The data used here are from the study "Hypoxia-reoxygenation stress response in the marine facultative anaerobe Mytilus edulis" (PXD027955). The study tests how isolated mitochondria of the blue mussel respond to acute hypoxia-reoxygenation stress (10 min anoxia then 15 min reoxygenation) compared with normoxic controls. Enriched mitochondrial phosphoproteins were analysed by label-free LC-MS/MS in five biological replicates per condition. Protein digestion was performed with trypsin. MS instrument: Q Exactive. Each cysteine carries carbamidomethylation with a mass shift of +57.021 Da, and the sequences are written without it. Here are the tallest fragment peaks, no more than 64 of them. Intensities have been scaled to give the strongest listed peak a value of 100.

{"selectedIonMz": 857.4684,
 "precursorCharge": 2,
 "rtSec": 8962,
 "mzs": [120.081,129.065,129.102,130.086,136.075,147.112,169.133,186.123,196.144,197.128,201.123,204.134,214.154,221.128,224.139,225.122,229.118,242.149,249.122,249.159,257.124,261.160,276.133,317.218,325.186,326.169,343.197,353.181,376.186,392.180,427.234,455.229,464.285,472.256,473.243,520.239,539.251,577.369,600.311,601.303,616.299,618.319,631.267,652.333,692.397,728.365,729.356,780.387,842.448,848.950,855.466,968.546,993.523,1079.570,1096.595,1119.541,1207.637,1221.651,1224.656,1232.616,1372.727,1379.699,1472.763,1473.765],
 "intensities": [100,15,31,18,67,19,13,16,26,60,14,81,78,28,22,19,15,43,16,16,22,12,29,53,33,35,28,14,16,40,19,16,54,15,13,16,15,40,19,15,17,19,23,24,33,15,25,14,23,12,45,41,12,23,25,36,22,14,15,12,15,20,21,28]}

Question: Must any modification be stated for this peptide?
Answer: No.

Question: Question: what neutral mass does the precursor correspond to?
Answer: Taking the proton mass 1.00728 off the m/z and then multiplying by 2 gives 1712.922 Da.

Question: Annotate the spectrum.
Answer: 147.112 is y1 +K, 204.134 is y2 +G, 317.218 is y3 +I, 464.285 is y4 +F, 577.369 is y5 +L, 692.397 is y6 +D, 855.466 is y7 +Y, 968.546 is y8 +L, 1096.595 is y9 +Q, 1224.656 is y10 +Q, 1472.763 is y12 +TF, 242.149 is b2 +QL, 343.197 is b3 +T, 618.319 is b5 +FQ, 129.102 is y1-H2O, 130.086 is y1-NH3, 186.123 is y2-H2O, 1079.570 is y9-NH3, 1207.637 is y10-NH3, 224.139 is b2-H2O, 225.122 is b2-NH3, 325.186 is b3-H2O, 326.169 is b3-NH3, 472.256 is b4-H2O, 473.243 is b4-NH3, 600.311 is b5-H2O, 601.303 is b5-NH3, 728.365 is b6-H2O, 729.356 is b6-NH3, 842.448 is b7-NH3, 1119.541 is b9-H2O, 1232.616 is b10-H2O, 1379.699 is b11-H2O, 214.154 is a2, 848.950 is parent-NH3²⁺, 201.123 is internal-DL-CO, 221.128 is internal-TF-CO, 229.118 is internal-DL, 249.122 is internal-TF, 257.124 is internal-QQ, 261.160 is internal-LF, 276.133 is internal-FQ, 376.186 is internal-DLF, 392.180 is internal-LYD, 520.239 is internal-QLYD, 539.251 is internal-YDLF, 120.081 is F immonium, 136.075 is Y immonium, 1473.765 is y12 iso1

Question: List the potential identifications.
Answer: QLTFQQLYDLFIGK (90%)

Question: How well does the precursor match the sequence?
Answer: The calculated m/z equals 857.4642; accordingly, the error equals +5.0 ppm.